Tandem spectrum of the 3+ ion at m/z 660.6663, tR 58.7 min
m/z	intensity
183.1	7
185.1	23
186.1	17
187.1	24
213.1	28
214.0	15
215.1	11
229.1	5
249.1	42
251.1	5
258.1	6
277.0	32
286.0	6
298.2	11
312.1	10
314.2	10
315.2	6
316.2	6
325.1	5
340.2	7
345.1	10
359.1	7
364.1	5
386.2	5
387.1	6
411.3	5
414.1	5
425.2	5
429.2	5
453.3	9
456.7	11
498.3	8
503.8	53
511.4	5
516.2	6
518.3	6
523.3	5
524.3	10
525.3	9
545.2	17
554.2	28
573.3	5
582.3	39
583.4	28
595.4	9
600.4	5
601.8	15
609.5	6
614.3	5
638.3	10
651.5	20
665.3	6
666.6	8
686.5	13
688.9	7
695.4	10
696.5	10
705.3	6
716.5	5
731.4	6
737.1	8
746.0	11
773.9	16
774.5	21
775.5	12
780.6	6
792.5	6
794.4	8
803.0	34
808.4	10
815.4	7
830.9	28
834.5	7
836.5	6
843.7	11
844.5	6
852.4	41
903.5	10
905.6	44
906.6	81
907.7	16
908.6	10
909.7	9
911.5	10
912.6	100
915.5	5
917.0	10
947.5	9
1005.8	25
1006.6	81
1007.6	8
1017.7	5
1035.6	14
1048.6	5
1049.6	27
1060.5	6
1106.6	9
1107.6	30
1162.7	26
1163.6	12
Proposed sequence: FEVNNTILHPEIVEC[+57.0215]R[+10.0083], probability 99%
Modifications: carbamidomethylation on C15 and a heavy SILAC label on R16; Formula: C80[13C]6H136N20[15N]4O27S; Calculated monoisotopic mass: 1978.9810 Da; Error: -2.0 ppm; Precursor neutral mass: 1978.977 Da
Explained peaks: 185.1 [y1]; 573.3 [y4]; 686.5 [y5]; 815.4 [y6]; 912.6 [y7]; 1049.6 [y8]; 1162.7 [y9]; 638.3 [y10^2+]; 688.9 [y11^2+]; 746.0 [y12^2+]; 803.0 [y13^2+]; 852.4 [y14^2+]; 917.0 [y15^2+]; 277.0 [b2]; 705.3 [b6]; 695.4 [b12-H2O^2+]; 249.1 [a2]; 1163.6 [y9 isotope]

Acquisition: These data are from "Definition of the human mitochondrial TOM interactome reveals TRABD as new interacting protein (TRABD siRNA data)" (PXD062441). The sample was obtained from Homo sapiens. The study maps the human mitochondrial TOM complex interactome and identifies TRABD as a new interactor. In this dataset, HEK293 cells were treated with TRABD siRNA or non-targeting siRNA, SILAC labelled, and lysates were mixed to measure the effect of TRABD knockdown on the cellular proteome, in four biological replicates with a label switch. Sample conditions: strain: HEK293 Flp-In T-REx; material: whole cell lysate; medium: SILAC DMEM high glucose with 10% dialyzed FBS; time: 72 h after siRNA transfection; silac mix: TRABD siRNA versus non-targeting siRNA. For digestion, trypsin was used. Measured on Orbitrap Ascend (HCD). Expect fragment mass errors of up to 0.5 m/z.